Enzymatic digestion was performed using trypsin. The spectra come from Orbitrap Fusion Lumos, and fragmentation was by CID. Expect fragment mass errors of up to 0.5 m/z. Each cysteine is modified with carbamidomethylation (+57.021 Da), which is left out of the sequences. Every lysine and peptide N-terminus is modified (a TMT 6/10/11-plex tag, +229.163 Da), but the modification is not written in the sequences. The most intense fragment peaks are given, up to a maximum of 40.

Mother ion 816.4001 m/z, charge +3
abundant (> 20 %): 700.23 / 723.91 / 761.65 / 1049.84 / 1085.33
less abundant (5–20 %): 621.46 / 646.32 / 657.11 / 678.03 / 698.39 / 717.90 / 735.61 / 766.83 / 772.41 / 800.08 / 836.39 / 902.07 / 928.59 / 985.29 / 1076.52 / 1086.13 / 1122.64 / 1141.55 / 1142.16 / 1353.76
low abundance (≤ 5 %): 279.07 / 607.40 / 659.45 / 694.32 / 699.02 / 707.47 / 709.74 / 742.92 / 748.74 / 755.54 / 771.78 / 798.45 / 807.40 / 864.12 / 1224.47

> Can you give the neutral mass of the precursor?
From (m/z − 1.00728) × 3 we get 2446.178 Da.

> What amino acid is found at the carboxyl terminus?
F = phenylalanine.

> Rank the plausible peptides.
LHDVNNDGFLDEQELEALF, confident, 99%

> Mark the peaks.
279.07,y2
621.46,b9 2+
678.03,b10 2+
694.32,b4
735.61,b11 2+
800.08,b12 2+
864.12,b13 2+
928.59,b14 2+
985.29,b15 2+
1049.84,b16 2+
1085.33,b17 2+
1141.55,b18 2+
1353.76,y11